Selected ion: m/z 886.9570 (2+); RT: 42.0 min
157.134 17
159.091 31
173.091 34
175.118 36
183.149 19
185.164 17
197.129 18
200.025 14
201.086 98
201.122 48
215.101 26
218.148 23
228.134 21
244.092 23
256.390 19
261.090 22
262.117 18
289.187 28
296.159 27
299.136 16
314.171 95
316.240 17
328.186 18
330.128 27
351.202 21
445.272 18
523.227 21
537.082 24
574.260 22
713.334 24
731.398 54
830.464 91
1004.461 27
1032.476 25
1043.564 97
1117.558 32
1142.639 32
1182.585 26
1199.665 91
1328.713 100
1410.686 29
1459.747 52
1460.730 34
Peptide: EALMEGVNVVAEEIAAK - 99%
PTMs: none
Elemental formula: C76H129N19O27S
Theoretical neutral mass: 1771.9026 Da
Precursor mass error: -1.8 ppm
Backbone bonds with an ion: 10 of 16
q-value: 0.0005
Measured neutral mass: 1771.899 Da
Order not shown by the fragments: E1-A2, N8-V9, A11-I14, A16-K17
Peak labels: 173.091: a2; 201.086: b2; 201.122: y2-NH3; 218.148: y2; 261.090: internal ME; 289.187: y3; 296.159: b3-H2O; 314.171: b3; 330.128: internal AEE; 574.260: b5; 731.398: y7; 830.464: y8; 1043.564: y10; 1142.639: y11; 1199.665: y12; 1328.713: y13; 1459.747: y14

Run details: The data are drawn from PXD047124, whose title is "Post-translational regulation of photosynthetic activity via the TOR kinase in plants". The sample under study is from Nicotiana benthamiana. Sample details: material: leaf. The proteins were cleaved with trypsin. Instrument used: Q Exactive. Fragmentation used: HCD.